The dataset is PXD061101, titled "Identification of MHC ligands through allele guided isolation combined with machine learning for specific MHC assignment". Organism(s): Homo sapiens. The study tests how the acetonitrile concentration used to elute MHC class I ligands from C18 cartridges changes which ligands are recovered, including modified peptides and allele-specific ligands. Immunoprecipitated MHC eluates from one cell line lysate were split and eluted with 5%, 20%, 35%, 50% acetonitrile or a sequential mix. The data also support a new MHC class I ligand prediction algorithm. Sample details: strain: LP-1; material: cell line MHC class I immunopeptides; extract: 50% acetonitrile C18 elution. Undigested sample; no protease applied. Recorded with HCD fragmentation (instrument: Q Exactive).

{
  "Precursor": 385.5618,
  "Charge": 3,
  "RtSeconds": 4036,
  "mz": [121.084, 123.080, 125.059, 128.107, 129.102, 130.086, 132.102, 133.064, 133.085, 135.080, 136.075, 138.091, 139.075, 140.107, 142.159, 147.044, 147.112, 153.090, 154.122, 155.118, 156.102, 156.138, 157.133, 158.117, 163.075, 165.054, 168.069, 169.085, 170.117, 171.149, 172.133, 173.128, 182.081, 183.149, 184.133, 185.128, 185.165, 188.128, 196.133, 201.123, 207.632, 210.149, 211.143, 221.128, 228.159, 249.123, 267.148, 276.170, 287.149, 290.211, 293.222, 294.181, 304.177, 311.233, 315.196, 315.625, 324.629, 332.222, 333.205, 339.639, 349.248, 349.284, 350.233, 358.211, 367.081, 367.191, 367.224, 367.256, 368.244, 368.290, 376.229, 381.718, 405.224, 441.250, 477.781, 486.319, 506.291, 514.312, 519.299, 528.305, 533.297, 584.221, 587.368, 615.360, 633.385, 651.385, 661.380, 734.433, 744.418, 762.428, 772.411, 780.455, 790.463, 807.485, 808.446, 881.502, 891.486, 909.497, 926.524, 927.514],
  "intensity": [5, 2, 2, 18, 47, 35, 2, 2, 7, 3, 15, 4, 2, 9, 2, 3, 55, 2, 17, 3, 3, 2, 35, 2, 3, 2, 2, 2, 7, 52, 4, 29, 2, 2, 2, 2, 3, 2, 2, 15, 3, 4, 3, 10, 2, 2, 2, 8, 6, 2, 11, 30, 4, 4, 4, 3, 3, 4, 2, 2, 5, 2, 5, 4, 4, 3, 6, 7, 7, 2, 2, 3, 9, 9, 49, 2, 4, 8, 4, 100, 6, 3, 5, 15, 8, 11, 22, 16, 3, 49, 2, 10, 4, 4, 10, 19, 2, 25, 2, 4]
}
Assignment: VTFRPLFFK [99%]
Elemental formula: C59H87N13O11; Monoisotopic mass: 1153.6648 Da; Precursor mass error: -1.1 ppm; Explained intensity: 44%; Cleavages seen: 7 of 8; Protein match: HEAT repeat-containing protein 1 (HEATR1, Q9H583); Location: 1910-1918
Marked peaks: y1-H2O at 129.102; y1-NH3 at 130.086; y1 at 147.112; a2 at 173.128; b2 at 201.123; y3^2 at 221.128; y2-H2O at 276.170; y2 at 294.181; internal PLF at 358.211; internal TFR at 405.224; y3 at 441.250; y7^2 at 477.781; internal FRPL at 514.312; y8-H2O^2 at 519.299; y8^2 at 528.305; y5 at 651.385; y6-NH3 at 790.463; y6 at 807.485